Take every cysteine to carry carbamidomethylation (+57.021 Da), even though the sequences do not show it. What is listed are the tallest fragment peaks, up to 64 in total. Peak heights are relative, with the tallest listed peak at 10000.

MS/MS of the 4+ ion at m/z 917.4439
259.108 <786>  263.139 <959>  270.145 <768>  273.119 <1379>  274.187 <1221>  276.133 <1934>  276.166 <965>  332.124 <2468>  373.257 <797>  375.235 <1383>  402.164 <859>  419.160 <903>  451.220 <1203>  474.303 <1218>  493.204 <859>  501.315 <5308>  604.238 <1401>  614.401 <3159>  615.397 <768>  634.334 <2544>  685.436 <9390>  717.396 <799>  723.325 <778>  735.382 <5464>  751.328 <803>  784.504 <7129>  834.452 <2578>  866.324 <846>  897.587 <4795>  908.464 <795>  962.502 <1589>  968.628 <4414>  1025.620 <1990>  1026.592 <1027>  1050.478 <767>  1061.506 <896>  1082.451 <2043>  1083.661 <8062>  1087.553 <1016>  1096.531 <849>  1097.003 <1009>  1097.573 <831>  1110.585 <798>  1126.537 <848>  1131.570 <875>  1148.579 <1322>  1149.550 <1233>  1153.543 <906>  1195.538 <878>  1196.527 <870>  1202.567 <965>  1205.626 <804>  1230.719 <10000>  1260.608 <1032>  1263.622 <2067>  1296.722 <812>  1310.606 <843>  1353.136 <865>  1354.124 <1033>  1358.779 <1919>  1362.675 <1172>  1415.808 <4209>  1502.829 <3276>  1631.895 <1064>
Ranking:
- FQEQDRYDINN[+0.9840]EGLLFHAIVDGEQVTCVVTR: 20%
- FQEQDRYDIN[+0.9840]NEGLLFHAIVDGEQVTCVVTR: 20%
Observed mass: 3665.746 Da
Ion assignments under the best match:
ion	m/z
b2-NH3	259.11
b2	276.13
y2	276.17
y3	375.24
y4	474.30
y5	634.33
y6	735.38
y7	834.45
y8	962.50
b8	1082.45
y10	1148.58
b9	1195.54
b20++	1202.57
b23++	1353.14
y12	1362.68

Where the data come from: The sample was obtained from Cupriavidus metallidurans CH34. Conditions of this sample: medium: Tris-buffered mineral salt medium with sodium gluconate. Protease: trypsin. How were the spectra acquired? On Orbitrap Exploris 480, using HCD.